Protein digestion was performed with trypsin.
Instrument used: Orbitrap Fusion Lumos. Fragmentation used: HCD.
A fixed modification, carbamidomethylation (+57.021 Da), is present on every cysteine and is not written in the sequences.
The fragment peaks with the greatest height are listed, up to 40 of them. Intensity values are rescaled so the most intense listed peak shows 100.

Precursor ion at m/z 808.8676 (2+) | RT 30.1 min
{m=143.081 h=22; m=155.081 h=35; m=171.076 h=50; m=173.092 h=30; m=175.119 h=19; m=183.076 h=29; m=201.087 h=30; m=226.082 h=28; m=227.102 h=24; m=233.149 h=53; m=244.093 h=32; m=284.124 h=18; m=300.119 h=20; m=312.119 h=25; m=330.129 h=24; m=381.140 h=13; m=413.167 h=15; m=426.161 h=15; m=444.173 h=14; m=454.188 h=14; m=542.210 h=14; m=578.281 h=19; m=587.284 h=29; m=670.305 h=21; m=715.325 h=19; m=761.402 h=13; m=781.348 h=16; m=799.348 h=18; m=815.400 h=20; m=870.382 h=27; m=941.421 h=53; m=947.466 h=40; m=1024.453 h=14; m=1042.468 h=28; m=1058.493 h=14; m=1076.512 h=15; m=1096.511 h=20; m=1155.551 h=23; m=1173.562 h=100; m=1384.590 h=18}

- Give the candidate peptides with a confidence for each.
  1. EAENPEGEEKEAATL (secure, 99%)

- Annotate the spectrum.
  233.149 [y2]; 761.402 [y7]; 947.466 [y9]; 1076.512 [y10]; 1173.562 [y11]; 587.284 [y11^2]; 201.087 [b2]; 330.129 [b3]; 444.173 [b4]; 1384.590 [b13]; 1058.493 [y10-18]; 1155.551 [y11-18]; 578.281 [y11-18^2]; 183.076 [b2-18]; 312.119 [b3-18]; 426.161 [b4-18]; 173.092 [a2]; 143.081 [int. AA]; 226.082 [int. EN-18]; 227.102 [int. PE]; 244.093 [int. EN]; 284.124 [int. PEG]; 413.167 [int. PEGE]; 542.210 [int. PEGEE]; 670.305 [int. PEGEEK]

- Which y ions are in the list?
  y2, y7, y9, y10 and y11.

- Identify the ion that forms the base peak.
  At m/z 1173.562: y11, corresponding to the last 11 residues (PEGEEKEAATL), charge 1+.